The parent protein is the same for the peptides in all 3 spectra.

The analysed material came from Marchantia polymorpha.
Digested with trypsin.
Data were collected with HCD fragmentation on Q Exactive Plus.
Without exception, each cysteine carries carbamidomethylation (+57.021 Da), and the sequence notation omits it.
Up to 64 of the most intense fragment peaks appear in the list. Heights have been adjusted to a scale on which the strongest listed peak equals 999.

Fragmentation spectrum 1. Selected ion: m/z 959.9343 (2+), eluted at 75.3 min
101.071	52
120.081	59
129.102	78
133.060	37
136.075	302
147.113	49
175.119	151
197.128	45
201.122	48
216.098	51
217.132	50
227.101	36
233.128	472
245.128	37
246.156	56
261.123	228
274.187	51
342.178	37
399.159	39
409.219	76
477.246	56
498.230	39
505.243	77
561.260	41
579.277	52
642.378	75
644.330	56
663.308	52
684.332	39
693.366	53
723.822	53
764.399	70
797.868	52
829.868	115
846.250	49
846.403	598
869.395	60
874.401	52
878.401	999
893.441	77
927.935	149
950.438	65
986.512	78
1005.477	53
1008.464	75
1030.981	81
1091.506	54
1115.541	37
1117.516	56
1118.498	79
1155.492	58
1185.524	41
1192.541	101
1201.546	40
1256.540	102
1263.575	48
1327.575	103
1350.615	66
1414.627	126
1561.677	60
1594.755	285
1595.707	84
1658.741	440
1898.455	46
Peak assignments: 175.119 is y1, 246.156 is y2, 409.219 is y3, 693.366 is y6, 764.399 is y7, 893.441 is y8, 1008.464 is y9, 1155.492 is y10, 1256.540 is y11, 1327.575 is y12, 1414.627 is y13, 1561.677 is y14, 1658.741 is y15, 829.868 is y15 2+, 878.401 is y16 2+, 261.123 is b2, 505.243 is b4, 663.308 is b6, 1091.506 is y10-CH4SO, 1350.615 is y13-CH4SO, 797.868 is y15-CH4SO 2+, 846.403 is y16-CH4SO 2+, 869.395 is y16-H2O 2+, 233.128 is a2, 477.246 is a4, 927.935 is parent-CH4SO 2+, 217.132 is int. PF-CO, 245.128 is int. PF, 342.178 is int. PPF, 120.081 is Imm-F, 136.075 is Imm-Y
Top candidate: YPPFSATM(ox)DEAGNIYAR
Conf.: 99%
Lower-ranked matches: none in contention

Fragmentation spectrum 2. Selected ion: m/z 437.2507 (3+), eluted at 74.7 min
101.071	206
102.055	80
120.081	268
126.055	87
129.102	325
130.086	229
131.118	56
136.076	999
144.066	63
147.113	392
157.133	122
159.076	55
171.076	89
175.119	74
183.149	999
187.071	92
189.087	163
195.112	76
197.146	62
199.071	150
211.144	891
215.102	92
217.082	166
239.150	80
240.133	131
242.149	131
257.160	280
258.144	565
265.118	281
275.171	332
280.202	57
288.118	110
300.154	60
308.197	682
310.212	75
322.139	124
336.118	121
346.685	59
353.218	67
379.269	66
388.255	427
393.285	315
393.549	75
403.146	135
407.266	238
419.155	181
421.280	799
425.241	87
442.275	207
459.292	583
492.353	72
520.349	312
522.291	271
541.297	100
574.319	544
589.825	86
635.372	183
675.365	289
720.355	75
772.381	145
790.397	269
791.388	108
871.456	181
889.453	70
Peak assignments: 147.113 is y1, 275.171 is y2, 388.255 is y3, 459.292 is y4, 574.319 is y5, 675.365 is y6, 790.397 is y7, 211.144 is b2, 308.197 is b3, 421.280 is b4, 520.349 is b5, 635.372 is b6, 129.102 is y1-H2O, 130.086 is y1-NH3, 257.160 is y2-H2O, 258.144 is y2-NH3, 772.381 is y7-H2O, 871.456 is y8-H2O, 541.297 is y10-H2O 2+, 589.825 is y11-H2O 2+, 183.149 is a2, 280.202 is a3, 393.285 is a4, 492.353 is a5, 159.076 is int. DA-CO, 187.071 is int. DA, 189.087 is int. DT-CO, 195.112 is int. PP, 199.071 is int. DT-H2O, 215.102 is int. VD, 217.082 is int. DT, 242.149 is int. LQ, 288.118 is int. TDA, 300.154 is int. DAL, 310.212 is int. PIV, 403.146 is int. DTDA, 407.266 is int. PPIV, 425.241 is int. PIVD, 522.291 is int. PPIVD, 101.071 is Imm-Q
Top candidate: LPPIVDTDALQK
Conf.: 98%
Lower-ranked matches: none in contention

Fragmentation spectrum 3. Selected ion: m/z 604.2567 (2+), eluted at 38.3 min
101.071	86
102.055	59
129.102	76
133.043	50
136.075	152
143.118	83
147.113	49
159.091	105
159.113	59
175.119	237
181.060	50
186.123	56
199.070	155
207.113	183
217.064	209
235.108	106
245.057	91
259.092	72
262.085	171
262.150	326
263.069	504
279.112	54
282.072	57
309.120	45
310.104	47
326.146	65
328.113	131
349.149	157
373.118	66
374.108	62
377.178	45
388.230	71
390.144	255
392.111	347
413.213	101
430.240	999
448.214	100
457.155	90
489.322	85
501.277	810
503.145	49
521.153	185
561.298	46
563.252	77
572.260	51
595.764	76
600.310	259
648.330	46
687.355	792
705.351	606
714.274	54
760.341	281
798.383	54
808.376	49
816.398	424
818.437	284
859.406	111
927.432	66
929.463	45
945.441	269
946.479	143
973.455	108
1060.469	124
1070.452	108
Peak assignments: 175.119 is y1, 262.150 is y2, 430.240 is y4, 501.277 is y5, 687.355 is y6, 816.398 is y7, 945.441 is y8, 1060.469 is y9, 263.069 is b2, 392.111 is b3, 521.153 is b4, 413.213 is y4-NH3, 798.383 is y7-H2O, 927.432 is y8-H2O, 199.070 is b2-CH4SO, 245.057 is b2-H2O, 328.113 is b3-CH4SO, 457.155 is b4-CH4SO, 503.145 is b4-H2O, 714.274 is b6-CH4SO, 572.260 is parent-CH4SO 2+, 259.092 is int. EE, 102.055 is Imm-E, 159.091 is Imm-W
Top candidate: M(ox)DEEWAPASR
Conf.: 99%
Lower-ranked matches: none in contention
Likely also present: M(ox)NQIGSLADSR (2+, m/z 604.29): 262.085 is b2, 377.178 is y3, 390.144 is b3, 448.214 is y4, 561.298 is y5, 648.330 is y6, 705.351 is y7, 818.437 is y8

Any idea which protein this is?
N-acyl-aliphatic-L-amino acid amidohydrolase (AXG93_2175s1230, A0A176W631).

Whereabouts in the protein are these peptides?
YPPFSATMDEAGNIYAR (130-146), LPPIVDTDALQK (319-330), MDEEWAPASR (332-341).

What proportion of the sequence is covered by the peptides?
Together they cover 39 out of 471 residues (8%).